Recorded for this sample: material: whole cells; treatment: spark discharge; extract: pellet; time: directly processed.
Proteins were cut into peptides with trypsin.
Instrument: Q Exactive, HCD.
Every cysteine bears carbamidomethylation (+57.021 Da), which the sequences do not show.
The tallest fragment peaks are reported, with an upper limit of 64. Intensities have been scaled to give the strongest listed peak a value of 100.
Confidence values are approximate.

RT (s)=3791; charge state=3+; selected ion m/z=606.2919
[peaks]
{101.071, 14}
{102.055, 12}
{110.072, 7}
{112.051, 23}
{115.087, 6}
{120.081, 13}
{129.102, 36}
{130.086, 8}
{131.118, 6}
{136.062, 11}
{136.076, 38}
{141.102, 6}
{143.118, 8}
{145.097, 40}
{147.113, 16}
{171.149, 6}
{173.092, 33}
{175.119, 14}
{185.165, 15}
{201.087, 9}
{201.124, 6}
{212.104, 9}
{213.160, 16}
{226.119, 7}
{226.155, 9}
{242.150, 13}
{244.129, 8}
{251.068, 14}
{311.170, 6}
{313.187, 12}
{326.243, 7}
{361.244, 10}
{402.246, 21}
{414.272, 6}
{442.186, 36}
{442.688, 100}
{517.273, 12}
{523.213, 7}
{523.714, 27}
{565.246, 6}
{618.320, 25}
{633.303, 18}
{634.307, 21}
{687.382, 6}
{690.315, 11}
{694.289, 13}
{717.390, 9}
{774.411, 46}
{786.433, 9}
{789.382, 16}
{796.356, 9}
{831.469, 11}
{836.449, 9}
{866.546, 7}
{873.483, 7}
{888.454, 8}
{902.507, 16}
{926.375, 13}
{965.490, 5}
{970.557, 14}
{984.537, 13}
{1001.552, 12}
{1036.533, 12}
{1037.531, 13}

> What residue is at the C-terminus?
Arginine (R).

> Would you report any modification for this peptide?
No, there is none to report.

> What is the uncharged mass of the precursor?
From (m/z − 1.00728) × 3 we get 1815.854 Da.

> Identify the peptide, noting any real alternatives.
- ANHGNAEYSVGVTDAGVR - very high

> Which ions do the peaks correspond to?
| m/z | ion |
|---|---|
| 102.055 | E immonium |
| 110.072 | H immonium |
| 136.076 | Y immonium |
| 175.119 | y1 |
| 226.119 | internal-SVG-H2O |
| 244.129 | internal-SVG |
| 402.246 | y4 |
| 517.273 | y5 |
| 565.246 | b6 |
| 618.320 | y6 |
| 694.289 | b7 |
| 717.390 | y7 |
| 774.411 | y8 |
| 873.483 | y9 |
| 926.375 | b9-H2O |

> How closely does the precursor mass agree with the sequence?
+2.1 ppm, based on a calculated m/z of 606.2906.

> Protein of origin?
Uncharacterized protein (D9Q98_006435, A0A9D4TKD1), residues 26 to 43.